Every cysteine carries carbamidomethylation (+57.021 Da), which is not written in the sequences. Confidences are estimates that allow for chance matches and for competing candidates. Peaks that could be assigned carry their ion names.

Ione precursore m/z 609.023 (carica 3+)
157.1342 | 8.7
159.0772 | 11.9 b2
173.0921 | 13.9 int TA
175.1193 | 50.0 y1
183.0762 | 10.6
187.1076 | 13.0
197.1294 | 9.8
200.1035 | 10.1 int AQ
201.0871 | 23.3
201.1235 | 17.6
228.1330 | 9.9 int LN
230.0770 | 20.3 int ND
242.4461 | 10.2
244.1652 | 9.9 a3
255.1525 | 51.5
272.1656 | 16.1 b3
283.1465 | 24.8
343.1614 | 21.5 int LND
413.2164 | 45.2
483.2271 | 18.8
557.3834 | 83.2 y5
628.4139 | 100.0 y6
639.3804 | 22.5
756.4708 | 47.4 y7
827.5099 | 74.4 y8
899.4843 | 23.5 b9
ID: TGITALLNDVAQAGLVLR
Est. probability: 90%
Alternative assignments: nothing close
Molecular formula: C80H141N23O25
Matched intensity: 66%
Bond coverage: 8 of 17

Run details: Species in the dataset: Alteromonas macleodii and Ruegeria pomeroyi DSS-3. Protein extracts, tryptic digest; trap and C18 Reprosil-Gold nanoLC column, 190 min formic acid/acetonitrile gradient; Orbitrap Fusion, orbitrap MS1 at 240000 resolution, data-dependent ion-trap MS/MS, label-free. Conditions of this sample: strain: DSS-3; material: cells; medium: acetate. Digestion: trypsin. Acquisition instrument: Orbitrap Fusion.